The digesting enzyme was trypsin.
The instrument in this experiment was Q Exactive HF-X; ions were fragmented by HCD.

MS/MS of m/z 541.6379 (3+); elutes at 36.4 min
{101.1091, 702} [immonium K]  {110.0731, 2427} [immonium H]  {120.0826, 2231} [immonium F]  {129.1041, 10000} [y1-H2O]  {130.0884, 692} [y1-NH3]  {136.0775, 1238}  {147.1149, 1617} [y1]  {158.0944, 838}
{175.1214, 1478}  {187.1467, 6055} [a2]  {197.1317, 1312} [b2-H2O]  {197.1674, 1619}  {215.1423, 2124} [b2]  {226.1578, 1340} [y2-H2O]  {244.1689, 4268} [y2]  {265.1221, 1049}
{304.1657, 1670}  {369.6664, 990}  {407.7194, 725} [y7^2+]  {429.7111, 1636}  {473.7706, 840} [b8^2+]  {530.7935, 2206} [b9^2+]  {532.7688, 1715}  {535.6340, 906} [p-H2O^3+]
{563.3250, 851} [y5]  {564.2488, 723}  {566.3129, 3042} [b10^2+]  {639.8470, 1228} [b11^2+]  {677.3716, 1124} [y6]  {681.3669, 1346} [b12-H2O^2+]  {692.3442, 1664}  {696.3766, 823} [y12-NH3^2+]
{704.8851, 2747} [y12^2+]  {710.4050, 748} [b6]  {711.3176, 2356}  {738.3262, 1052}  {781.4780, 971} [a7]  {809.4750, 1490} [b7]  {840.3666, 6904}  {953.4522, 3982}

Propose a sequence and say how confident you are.
TINRPQVHNAFTPK (confidence 0.99)